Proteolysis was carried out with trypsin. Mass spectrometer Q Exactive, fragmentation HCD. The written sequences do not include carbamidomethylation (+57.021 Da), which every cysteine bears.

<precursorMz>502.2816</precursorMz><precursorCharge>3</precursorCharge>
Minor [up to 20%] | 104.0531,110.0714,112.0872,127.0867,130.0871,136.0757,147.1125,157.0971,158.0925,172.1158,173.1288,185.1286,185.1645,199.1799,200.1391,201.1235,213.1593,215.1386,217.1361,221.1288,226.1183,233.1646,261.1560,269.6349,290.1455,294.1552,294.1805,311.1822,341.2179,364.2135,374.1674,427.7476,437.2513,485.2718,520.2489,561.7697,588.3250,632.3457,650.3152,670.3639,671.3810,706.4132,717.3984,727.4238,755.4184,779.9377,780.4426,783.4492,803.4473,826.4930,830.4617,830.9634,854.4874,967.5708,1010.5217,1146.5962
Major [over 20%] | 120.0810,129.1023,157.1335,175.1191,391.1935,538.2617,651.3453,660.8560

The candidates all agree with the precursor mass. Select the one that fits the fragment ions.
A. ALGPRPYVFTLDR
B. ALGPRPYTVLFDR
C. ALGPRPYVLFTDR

C, sequence ALGPRPYVLFTDR.

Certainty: 0.99
Labelled peaks: 112.0872 (imm(R-NH3)) | 120.0810 (imm(F)) | 136.0757 (imm(Y)) | 157.1335 (a2) | 158.0925 (y1-NH3) | 175.1191 (y1) | 185.1286 (b2) | 185.1645 (internal-VL-CO) | 213.1593 (internal-VL) | 269.6349 (y4 2+) | 290.1455 (y2) | 311.1822 (internal-GPR) | 374.1674 (y3-NH3) | 391.1935 (y3) | 427.7476 (b8 2+) | 520.2489 (y4-H2O) | 538.2617 (y4) | 632.3457 (y10 2+) | 651.3453 (y5) | 660.8560 (y11 2+) | 717.3984 (y12 2+) | 727.4238 (a7) | 755.4184 (b7) | 826.4930 (a8) | 854.4874 (b8) | 967.5708 (b9) | 1010.5217 (y8)